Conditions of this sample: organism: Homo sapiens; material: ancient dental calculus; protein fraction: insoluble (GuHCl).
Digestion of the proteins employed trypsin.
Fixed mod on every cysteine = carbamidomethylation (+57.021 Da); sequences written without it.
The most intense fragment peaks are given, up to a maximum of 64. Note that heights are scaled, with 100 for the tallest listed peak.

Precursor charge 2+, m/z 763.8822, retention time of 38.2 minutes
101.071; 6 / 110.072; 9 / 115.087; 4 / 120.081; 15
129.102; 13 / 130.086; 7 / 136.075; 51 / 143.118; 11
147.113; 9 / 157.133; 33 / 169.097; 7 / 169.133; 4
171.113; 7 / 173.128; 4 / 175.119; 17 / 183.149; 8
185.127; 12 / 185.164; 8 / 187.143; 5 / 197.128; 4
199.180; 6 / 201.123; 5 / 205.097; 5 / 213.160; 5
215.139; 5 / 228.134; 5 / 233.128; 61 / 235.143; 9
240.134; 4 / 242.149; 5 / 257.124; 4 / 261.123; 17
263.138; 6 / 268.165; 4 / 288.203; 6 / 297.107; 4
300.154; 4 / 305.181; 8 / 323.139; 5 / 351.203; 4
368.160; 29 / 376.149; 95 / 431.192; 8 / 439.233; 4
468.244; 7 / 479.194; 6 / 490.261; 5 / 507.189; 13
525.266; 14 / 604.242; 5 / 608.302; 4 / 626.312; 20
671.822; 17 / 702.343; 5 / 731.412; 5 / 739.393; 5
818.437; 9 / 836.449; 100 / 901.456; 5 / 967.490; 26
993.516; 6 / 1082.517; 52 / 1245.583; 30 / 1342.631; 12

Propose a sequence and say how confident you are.
AIPYDMPITGYGTK
Probability: 0.99

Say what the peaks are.
129.102 = y1-18; 130.086 = y1-17; 136.075 = Imm-Y; 147.113 = y1; 157.133 = a2; 185.127 = b2; 187.143 = internal IT-28; 197.128 = internal IT-18; 215.139 = internal IT; 233.128 = internal PY-28; 261.123 = internal PY; 305.181 = y3; 376.149 = internal PYD; 468.244 = y4; 507.189 = internal PYDM; 525.266 = y5; 604.242 = internal PYDMP; 608.302 = y6-18; 626.312 = y6; 671.822 = y12^2; 739.393 = y7; 818.437 = y8-18; 836.449 = y8; 967.490 = y9; 1082.517 = y10; 1245.583 = y11; 1342.631 = y12

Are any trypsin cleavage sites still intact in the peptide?
None present.